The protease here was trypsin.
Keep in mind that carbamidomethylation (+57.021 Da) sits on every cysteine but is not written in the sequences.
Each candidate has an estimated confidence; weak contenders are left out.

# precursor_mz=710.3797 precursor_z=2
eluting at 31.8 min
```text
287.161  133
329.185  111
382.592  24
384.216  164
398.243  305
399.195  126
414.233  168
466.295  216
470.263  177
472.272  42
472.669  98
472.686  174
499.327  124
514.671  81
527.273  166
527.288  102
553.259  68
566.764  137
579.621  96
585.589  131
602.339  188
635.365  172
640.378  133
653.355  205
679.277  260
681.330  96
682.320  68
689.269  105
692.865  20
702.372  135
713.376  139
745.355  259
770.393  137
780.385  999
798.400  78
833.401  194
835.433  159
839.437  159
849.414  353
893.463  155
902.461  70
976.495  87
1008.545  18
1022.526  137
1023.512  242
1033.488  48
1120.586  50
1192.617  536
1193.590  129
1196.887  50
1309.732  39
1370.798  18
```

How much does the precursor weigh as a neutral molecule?
1418.745 Da, which is the difference m/z − 1.00728 multiplied by 2.

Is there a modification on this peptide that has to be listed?
No modifications to list.

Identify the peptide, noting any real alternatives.
NLGLELVENGYAK (confident)

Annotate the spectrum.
[(398.243, "b4"), (527.288, "b5"), (640.378, "b6"), (653.355, "y12 2+"), (681.330, "y6"), (780.385, "y7"), (893.463, "y8"), (1022.526, "y9"), (1192.617, "y11")]

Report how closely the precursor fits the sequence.
Since the calculated m/z is 710.3775, the error works out to +3.0 ppm.